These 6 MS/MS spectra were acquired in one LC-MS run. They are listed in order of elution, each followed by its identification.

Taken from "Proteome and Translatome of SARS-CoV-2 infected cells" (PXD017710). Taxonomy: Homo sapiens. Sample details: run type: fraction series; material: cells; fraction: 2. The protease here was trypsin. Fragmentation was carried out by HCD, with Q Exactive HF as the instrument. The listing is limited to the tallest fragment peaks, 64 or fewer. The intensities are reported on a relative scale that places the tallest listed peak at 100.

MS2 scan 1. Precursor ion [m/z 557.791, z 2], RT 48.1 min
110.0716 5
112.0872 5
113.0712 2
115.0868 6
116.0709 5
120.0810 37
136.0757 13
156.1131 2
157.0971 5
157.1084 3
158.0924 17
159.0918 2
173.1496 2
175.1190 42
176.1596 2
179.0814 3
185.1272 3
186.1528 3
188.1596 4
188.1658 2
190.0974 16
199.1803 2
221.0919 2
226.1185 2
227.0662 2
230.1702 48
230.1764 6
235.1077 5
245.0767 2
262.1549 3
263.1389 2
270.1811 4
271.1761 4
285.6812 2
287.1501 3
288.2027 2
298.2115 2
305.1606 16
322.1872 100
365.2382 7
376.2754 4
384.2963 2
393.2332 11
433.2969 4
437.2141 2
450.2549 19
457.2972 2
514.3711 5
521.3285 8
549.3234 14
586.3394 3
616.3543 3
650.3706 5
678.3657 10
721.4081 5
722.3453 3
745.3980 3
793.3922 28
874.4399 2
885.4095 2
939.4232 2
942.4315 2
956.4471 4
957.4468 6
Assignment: [TMT6plex]-YGVEDFR, probability 99%
Interpreted peaks:
110.0716 5 unknown
112.0872 5 Imm-R-NH3
113.0712 2 unknown
115.0868 6 unknown
116.0709 5 unknown
120.0810 37 Imm-F
136.0757 13 Imm-Y
156.1131 2 unknown
157.0971 5 GV internal
157.1084 3 y1-H2O
158.0924 17 y1-NH3
159.0918 2 unknown
173.1496 2 unknown
175.1190 42 y1
176.1596 2 unknown
179.0814 3 unknown
185.1272 3 unknown
186.1528 3 unknown
188.1596 4 unknown
188.1658 2 unknown
190.0974 16 unknown
199.1803 2 unknown
221.0919 2 unknown
226.1185 2 unknown
227.0662 2 ED-H2O internal
230.1702 48 whole tag
230.1764 6 unknown
235.1077 5 unknown
245.0767 2 ED internal
262.1549 3 unknown
263.1389 2 unknown
270.1811 4 unknown
271.1761 4 unknown
285.6812 2 unknown
287.1501 3 unknown
288.2027 2 unknown
298.2115 2 unknown
305.1606 16 y2-NH3
322.1872 100 y2
365.2382 7 a1
376.2754 4 unknown
384.2963 2 unknown
393.2332 11 b1
433.2969 4 unknown
437.2141 2 y3
450.2549 19 b2
457.2972 2 unknown
514.3711 5 unknown
521.3285 8 a3
549.3234 14 b3
586.3394 3 unknown
616.3543 3 unknown
650.3706 5 a4
678.3657 10 b4
721.4081 5 unknown
722.3453 3 y6
745.3980 3 unknown
793.3922 28 b5
874.4399 2 unknown
885.4095 2 unknown
939.4232 2 unknown
942.4315 2 unknown
956.4471 4 unknown
957.4468 6 unknown

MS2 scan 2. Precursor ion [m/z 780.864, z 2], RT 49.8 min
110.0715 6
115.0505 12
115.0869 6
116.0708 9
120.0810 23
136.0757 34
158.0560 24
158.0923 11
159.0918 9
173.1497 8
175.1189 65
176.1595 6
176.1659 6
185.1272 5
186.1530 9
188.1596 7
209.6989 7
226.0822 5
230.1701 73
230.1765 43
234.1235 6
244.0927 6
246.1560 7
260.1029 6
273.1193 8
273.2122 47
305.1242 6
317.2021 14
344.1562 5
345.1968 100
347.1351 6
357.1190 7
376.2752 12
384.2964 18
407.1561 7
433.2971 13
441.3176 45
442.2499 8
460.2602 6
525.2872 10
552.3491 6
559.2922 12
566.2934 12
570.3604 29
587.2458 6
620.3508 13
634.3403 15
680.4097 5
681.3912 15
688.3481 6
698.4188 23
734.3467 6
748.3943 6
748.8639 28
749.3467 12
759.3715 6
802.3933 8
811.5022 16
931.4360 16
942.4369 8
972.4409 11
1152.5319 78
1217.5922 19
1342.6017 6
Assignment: [TMT6plex]-DPM[Oxidation]YNEYLDR, probability 99%
Interpreted peaks:
110.0715 6 unknown
115.0505 12 unknown
115.0869 6 unknown
116.0708 9 unknown
120.0810 23 unknown
136.0757 34 Imm-Y
158.0560 24 unknown
158.0923 11 y1-NH3
159.0918 9 unknown
173.1497 8 unknown
175.1189 65 y1
176.1595 6 unknown
176.1659 6 unknown
185.1272 5 unknown
186.1530 9 unknown
188.1596 7 unknown
209.6989 7 unknown
226.0822 5 unknown
230.1701 73 whole tag
230.1765 43 unknown
234.1235 6 unknown
244.0927 6 unknown
246.1560 7 unknown
260.1029 6 unknown
273.1193 8 y2-NH3
273.2122 47 unknown
305.1242 6 unknown
317.2021 14 a1
344.1562 5 unknown
345.1968 100 b1
347.1351 6 unknown
357.1190 7 unknown
376.2752 12 unknown
384.2964 18 unknown
407.1561 7 YNE internal
433.2971 13 unknown
441.3176 45 unknown
442.2499 8 b2
460.2602 6 unknown
525.2872 10 b3-CH4SO
552.3491 6 unknown
559.2922 12 unknown
566.2934 12 y4
570.3604 29 unknown
587.2458 6 unknown
620.3508 13 unknown
634.3403 15 unknown
680.4097 5 unknown
681.3912 15 unknown
688.3481 6 b4-CH4SO
698.4188 23 unknown
734.3467 6 unknown
748.3943 6 unknown
748.8639 28 prec-CH4SO 2+
749.3467 12 unknown
759.3715 6 unknown
802.3933 8 b5-CH4SO
811.5022 16 unknown
931.4360 16 b6-CH4SO
942.4369 8 unknown
972.4409 11 y7
1152.5319 78 y9-CH4SO
1217.5922 19 unknown
1342.6017 6 unknown

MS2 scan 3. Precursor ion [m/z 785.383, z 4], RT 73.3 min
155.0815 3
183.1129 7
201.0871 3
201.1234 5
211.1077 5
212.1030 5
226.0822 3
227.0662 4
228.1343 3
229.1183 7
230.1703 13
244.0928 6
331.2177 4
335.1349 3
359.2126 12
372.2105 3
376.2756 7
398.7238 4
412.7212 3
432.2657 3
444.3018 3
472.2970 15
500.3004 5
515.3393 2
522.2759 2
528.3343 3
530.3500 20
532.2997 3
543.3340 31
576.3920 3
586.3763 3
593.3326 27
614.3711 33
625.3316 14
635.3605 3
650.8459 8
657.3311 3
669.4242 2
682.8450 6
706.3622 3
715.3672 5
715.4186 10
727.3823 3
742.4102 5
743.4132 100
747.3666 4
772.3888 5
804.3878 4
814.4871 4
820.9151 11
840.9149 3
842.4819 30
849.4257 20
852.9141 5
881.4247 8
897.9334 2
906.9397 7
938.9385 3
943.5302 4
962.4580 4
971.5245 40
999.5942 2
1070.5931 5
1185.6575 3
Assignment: [TMT6plex]-ELAAEVEVQDGPNEDGEM[Oxidation]FM[Oxidation]RPGK[TMT6plex], probability 90%
Interpreted peaks:
155.0815 3 GP internal
183.1129 7 unknown
201.0871 3 AE internal
201.1234 5 EV-CO internal
211.1077 5 EV-H2O internal
212.1030 5 PN internal
226.0822 3 unknown
227.0662 4 unknown
228.1343 3 VQ internal
229.1183 7 EV internal
230.1703 13 whole tag
244.0928 6 QD internal
331.2177 4 a1
335.1349 3 unknown
359.2126 12 b1
372.2105 3 unknown
376.2756 7 y1
398.7238 4 unknown
412.7212 3 unknown
432.2657 3 unknown
444.3018 3 a2
472.2970 15 b2
500.3004 5 unknown
515.3393 2 a3
522.2759 2 unknown
528.3343 3 unknown
530.3500 20 y3
532.2997 3 unknown
543.3340 31 b3
576.3920 3 unknown
586.3763 3 a4
593.3326 27 unknown
614.3711 33 b4
625.3316 14 y9-CH4SO 2+
635.3605 3 unknown
650.8459 8 unknown
657.3311 3 y9 2+
669.4242 2 y4-NH3
682.8450 6 unknown
706.3622 3 unknown
715.3672 5 unknown
715.4186 10 a5
727.3823 3 unknown
742.4102 5 unknown
743.4132 100 b5
747.3666 4 unknown
772.3888 5 unknown
804.3878 4 unknown
814.4871 4 a6
820.9151 11 unknown
840.9149 3 unknown
842.4819 30 b6
849.4257 20 unknown
852.9141 5 unknown
881.4247 8 unknown
897.9334 2 unknown
906.9397 7 unknown
938.9385 3 unknown
943.5302 4 a7
962.4580 4 unknown
971.5245 40 b7
999.5942 2 unknown
1070.5931 5 b8
1185.6575 3 unknown

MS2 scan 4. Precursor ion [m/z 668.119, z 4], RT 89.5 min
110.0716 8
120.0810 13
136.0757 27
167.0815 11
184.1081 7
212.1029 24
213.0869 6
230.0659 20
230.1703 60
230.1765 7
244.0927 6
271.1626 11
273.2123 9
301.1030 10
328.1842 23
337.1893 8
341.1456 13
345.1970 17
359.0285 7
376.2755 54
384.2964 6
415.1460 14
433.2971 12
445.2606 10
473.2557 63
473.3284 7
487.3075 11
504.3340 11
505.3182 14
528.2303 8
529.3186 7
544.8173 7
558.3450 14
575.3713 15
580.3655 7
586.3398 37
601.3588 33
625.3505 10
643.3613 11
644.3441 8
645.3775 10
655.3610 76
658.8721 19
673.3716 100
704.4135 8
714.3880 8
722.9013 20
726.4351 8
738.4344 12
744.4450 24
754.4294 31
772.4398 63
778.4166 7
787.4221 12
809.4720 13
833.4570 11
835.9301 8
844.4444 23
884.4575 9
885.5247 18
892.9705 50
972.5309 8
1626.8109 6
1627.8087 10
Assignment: [TMT6plex]-DQISVLPNEQDLVREEAQK[TMT6plex], probability 99%
Interpreted peaks:
110.0716 8 unknown
120.0810 13 unknown
136.0757 27 unknown
167.0815 11 unknown
184.1081 7 PN-CO internal
212.1029 24 PN internal
213.0869 6 unknown
230.0659 20 unknown
230.1703 60 whole tag
230.1765 7 unknown
244.0927 6 NE internal
271.1626 11 unknown
273.2123 9 unknown
301.1030 10 unknown
328.1842 23 DLV internal
337.1893 8 unknown
341.1456 13 PNE internal
345.1970 17 b1
359.0285 7 unknown
376.2755 54 y1
384.2964 6 unknown
415.1460 14 unknown
433.2971 12 unknown
445.2606 10 a2
473.2557 63 b2
473.3284 7 unknown
487.3075 11 y2-NH3
504.3340 11 y2
505.3182 14 unknown
528.2303 8 unknown
529.3186 7 unknown
544.8173 7 y7 2+
558.3450 14 a3
575.3713 15 y3
580.3655 7 unknown
586.3398 37 b3
601.3588 33 y8 2+
625.3505 10 unknown
643.3613 11 unknown
644.3441 8 unknown
645.3775 10 a4
655.3610 76 b4-H2O
658.8721 19 y9 2+
673.3716 100 b4
704.4135 8 y4
714.3880 8 y10-NH3 2+
722.9013 20 y10 2+
726.4351 8 unknown
738.4344 12 unknown
744.4450 24 a5
754.4294 31 b5-H2O
772.4398 63 b5
778.4166 7 y11-H2O 2+
787.4221 12 y11 2+
809.4720 13 unknown
833.4570 11 y5
835.9301 8 y12-NH3 2+
844.4444 23 y12 2+
884.4575 9 y13-NH3 2+
885.5247 18 b6
892.9705 50 y13 2+
972.5309 8 y6-NH3
1626.8109 6 unknown
1627.8087 10 unknown

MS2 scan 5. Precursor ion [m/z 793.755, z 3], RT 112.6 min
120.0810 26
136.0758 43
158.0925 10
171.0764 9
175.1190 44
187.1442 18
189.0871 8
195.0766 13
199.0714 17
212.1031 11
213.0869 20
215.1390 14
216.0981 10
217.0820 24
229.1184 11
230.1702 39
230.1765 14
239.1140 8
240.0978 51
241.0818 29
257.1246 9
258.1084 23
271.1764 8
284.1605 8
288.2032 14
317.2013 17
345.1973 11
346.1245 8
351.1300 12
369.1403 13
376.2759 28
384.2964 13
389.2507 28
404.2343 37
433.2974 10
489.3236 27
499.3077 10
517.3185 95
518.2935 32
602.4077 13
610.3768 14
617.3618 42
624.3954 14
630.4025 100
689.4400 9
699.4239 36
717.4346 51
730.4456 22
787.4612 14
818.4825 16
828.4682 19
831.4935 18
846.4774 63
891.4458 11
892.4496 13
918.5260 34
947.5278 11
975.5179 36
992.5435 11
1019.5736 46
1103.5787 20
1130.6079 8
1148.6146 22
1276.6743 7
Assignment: [TMT6plex]-SSLLSEEQQETSTLVETIR, probability 99%
Interpreted peaks:
120.0810 26 unknown
136.0758 43 unknown
158.0925 10 y1-NH3
171.0764 9 TS-H2O internal
175.1190 44 y1
187.1442 18 TL-CO internal
189.0871 8 TS internal
195.0766 13 unknown
199.0714 17 SE-H2O internal
212.1031 11 unknown
213.0869 20 unknown
215.1390 14 TL internal
216.0981 10 unknown
217.0820 24 SE internal
229.1184 11 VE internal
230.1702 39 whole tag
230.1765 14 unknown
239.1140 8 unknown
240.0978 51 EQ-H2O internal
241.0818 29 unknown
257.1246 9 QQ internal
258.1084 23 EQ internal
271.1764 8 y2-NH3
284.1605 8 unknown
288.2032 14 y2
317.2013 17 b1
345.1973 11 unknown
346.1245 8 SEE internal
351.1300 12 unknown
369.1403 13 unknown
376.2759 28 unknown
384.2964 13 unknown
389.2507 28 y3
404.2343 37 b2
433.2974 10 unknown
489.3236 27 a3
499.3077 10 b3-H2O
517.3185 95 b3
518.2935 32 y4
602.4077 13 a4
610.3768 14 unknown
617.3618 42 y5
624.3954 14 unknown
630.4025 100 b4
689.4400 9 a5
699.4239 36 b5-H2O
717.4346 51 b5
730.4456 22 y6
787.4612 14 unknown
818.4825 16 a6
828.4682 19 b6-H2O
831.4935 18 y7
846.4774 63 b6
891.4458 11 unknown
892.4496 13 unknown
918.5260 34 y8
947.5278 11 a7
975.5179 36 b7
992.5435 11 unknown
1019.5736 46 y9
1103.5787 20 b8
1130.6079 8 y10-H2O
1148.6146 22 y10
1276.6743 7 y11

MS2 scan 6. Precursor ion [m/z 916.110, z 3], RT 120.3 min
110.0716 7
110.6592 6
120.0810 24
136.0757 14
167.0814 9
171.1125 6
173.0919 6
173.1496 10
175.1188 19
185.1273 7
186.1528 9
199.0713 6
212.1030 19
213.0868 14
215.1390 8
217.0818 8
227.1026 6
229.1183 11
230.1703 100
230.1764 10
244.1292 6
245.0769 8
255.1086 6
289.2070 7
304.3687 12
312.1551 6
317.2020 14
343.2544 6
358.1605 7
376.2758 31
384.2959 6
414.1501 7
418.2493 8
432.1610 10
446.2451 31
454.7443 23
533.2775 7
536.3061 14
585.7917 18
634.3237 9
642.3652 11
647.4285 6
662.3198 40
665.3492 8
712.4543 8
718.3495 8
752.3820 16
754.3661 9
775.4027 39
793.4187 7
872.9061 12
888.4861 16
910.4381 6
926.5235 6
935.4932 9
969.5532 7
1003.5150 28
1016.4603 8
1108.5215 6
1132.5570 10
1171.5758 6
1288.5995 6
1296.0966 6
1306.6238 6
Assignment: [TMT6plex]-SESELIDELSEDFDRSEC[Carbamidomethyl]K[TMT6plex], probability 99%
Interpreted peaks:
110.0716 7 unknown
110.6592 6 unknown
120.0810 24 Imm-F
136.0757 14 unknown
167.0814 9 unknown
171.1125 6 unknown
173.0919 6 unknown
173.1496 10 unknown
175.1188 19 unknown
185.1273 7 unknown
186.1528 9 unknown
199.0713 6 ES-H2O internal
212.1030 19 unknown
213.0868 14 unknown
215.1390 8 unknown
217.0818 8 ES internal
227.1026 6 unknown
229.1183 11 ID internal
230.1703 100 whole tag
230.1764 10 unknown
244.1292 6 unknown
245.0769 8 DE internal
255.1086 6 unknown
289.2070 7 a1
304.3687 12 unknown
312.1551 6 unknown
317.2020 14 b1
343.2544 6 unknown
358.1605 7 IDE internal
376.2758 31 y1
384.2959 6 unknown
414.1501 7 unknown
418.2493 8 a2
432.1610 10 unknown
446.2451 31 b2
454.7443 23 y5 2+
533.2775 7 b3
536.3061 14 y2
585.7917 18 y7 2+
634.3237 9 a4
642.3652 11 unknown
647.4285 6 unknown
662.3198 40 b4
665.3492 8 y3
712.4543 8 unknown
718.3495 8 unknown
752.3820 16 y4
754.3661 9 unknown
775.4027 39 b5
793.4187 7 unknown
872.9061 12 unknown
888.4861 16 b6
910.4381 6 prec-NH3 3+
926.5235 6 unknown
935.4932 9 unknown
969.5532 7 unknown
1003.5150 28 b7
1016.4603 8 unknown
1108.5215 6 unknown
1132.5570 10 b8
1171.5758 6 unknown
1288.5995 6 unknown
1296.0966 6 unknown
1306.6238 6 unknown